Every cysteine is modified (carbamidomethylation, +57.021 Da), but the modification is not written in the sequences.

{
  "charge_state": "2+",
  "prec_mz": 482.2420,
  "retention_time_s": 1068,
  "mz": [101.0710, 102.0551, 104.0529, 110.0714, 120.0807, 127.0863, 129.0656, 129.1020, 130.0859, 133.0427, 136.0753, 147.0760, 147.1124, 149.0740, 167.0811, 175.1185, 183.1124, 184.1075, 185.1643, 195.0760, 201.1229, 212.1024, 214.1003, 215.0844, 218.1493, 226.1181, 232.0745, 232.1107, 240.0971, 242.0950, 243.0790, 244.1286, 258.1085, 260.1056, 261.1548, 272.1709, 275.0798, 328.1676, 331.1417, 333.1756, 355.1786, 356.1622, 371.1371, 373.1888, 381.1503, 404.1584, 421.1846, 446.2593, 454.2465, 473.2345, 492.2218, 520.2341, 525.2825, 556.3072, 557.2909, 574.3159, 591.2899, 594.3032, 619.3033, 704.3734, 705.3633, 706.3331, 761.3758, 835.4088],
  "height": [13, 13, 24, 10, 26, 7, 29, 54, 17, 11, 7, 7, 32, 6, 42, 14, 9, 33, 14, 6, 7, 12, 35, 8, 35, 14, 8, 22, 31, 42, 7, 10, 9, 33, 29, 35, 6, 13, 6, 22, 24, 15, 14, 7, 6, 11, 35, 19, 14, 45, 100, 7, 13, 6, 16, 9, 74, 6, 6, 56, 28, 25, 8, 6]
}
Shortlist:
  QMIVACNK | 99%
Elemental formula: C39H70N12O12S2
Precursor mass error: +1.8 ppm
Share of listed intensity explained: 55%
Backbone bonds with an ion: 7 of 7
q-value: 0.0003
Observed mass: 962.469 Da
Residues the ladder does not order: none
Peak labels: 147.1124 is y1+; 261.1548 is y2+; 421.1846 is y3+; 492.2218 is y4+; 591.2899 is y5+; 704.3734 is y6+; 835.4088 is y7+; 260.1056 is b2+; 373.1888 is b3+; 129.1020 is y1-H2O+; 130.0859 is y1-NH3+; 244.1286 is y2-NH3+; 404.1584 is y3-NH3+; 242.0950 is b2-H2O+; 243.0790 is b2-NH3+; 355.1786 is b3-H2O+; 356.1622 is b3-NH3+; 454.2465 is b4-H2O+; 525.2825 is b5-H2O+; 101.0710 is a1+; 232.1107 is a2+; 473.2345 is parent-H2O++; 232.0745 is int AC; 275.0798 is int CN; 331.1417 is int VAC; 104.0529 is imm(M); 133.0427 is imm(C(cam))

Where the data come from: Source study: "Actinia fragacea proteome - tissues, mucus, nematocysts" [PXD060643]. Sample source (organism): Actinia fragacea. Experimental condition: material: nematocysts; extract: SDT buffer protein extract, trypsin digest. Enzyme used for proteolysis: trypsin. The instrument used was Q Exactive HF.